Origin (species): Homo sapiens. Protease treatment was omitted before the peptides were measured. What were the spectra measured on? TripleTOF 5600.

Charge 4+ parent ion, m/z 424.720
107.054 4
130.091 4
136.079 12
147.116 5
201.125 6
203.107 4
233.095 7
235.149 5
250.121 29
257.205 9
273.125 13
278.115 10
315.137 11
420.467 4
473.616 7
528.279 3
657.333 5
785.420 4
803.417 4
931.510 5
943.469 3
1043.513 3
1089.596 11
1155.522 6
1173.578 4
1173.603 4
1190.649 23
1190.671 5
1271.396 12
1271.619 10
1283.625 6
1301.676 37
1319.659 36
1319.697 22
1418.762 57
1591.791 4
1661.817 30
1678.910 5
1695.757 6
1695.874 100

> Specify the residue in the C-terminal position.
Residue: lysine (K).

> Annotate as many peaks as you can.
147.12: y1
803.42: y7
931.51: y8
1089.60: y10
1190.65: y11
1319.70: y12
1418.76: y13
278.12: b2
130.09: y1-17
528.28: y5-18
785.42: y7-18
1173.60: y11-17
1301.68: y12-18
250.12: a2
420.47: precursor-17^4
1695.87: precursor

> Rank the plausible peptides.
NYVETSAKTRANVDK (near certain, 99%)